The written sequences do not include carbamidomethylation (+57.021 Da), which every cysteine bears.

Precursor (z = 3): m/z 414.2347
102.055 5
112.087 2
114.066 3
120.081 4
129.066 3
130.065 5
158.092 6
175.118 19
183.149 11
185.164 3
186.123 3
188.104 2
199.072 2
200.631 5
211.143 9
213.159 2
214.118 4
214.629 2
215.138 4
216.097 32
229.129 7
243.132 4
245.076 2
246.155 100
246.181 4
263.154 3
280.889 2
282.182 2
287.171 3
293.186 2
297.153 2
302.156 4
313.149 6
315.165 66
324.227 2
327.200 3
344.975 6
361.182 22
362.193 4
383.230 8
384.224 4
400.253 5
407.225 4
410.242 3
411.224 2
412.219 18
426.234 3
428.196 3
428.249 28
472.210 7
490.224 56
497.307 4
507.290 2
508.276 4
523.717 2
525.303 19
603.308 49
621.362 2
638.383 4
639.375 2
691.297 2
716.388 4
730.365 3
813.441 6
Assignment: TNVIPIIEDAR - 0.99
Calculated mass: 1239.6823 Da
Error: -0.0 ppm
Matched intensity: 85%
Bond coverage: 9 of 10
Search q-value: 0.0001
Source protein: rRNA 2'-O-methyltransferase fibrillarin (AXG93_3256s1430, A0A176VMA2)
Protein positions: 197-207
Species: Marchantia polymorpha
Precursor neutral mass: 1239.682 Da
Assigned peaks: {"imm(E)": 102.055, "imm(R-17)": 112.087, "y1-17": 158.092, "y1": 175.118, "internal IP-28": 183.149, "internal VI-28": 185.164, "internal NV-28": 186.123, "a2": 188.104, "b2-17": 199.072, "internal IP": 211.143, "internal VI": 213.159, "internal NV": 214.118, "internal IE-28": 215.138, "b2": 216.097, "y2-17": 229.129, "internal IE": 243.132, "internal ED": 245.076, "y2": 246.155, "a3": 287.171, "b3-18": 297.153, "y5^2": 302.156, "b3": 315.165, "internal IPI": 324.227, "internal NVI": 327.200, "y3": 361.182, "a4": 400.253, "y7^2": 407.225, "b4-18": 410.242, "b4-17": 411.224, "b4": 428.249, "y4-18": 472.210, "y4": 490.224, "a5": 497.307, "b5-18": 507.290, "b5-17": 508.276, "b5": 525.303, "y5": 603.308, "b6-17": 621.362, "b6": 638.383, "y6": 716.388, "y7": 813.441}

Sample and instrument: The sample analysed here came from Marchantia polymorpha. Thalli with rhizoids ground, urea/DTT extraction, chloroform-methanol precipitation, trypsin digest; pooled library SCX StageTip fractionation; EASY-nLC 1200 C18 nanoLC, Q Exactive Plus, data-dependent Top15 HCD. Proteolysis: trypsin. The instrument in this experiment was Q Exactive Plus; ions were fragmented by HCD.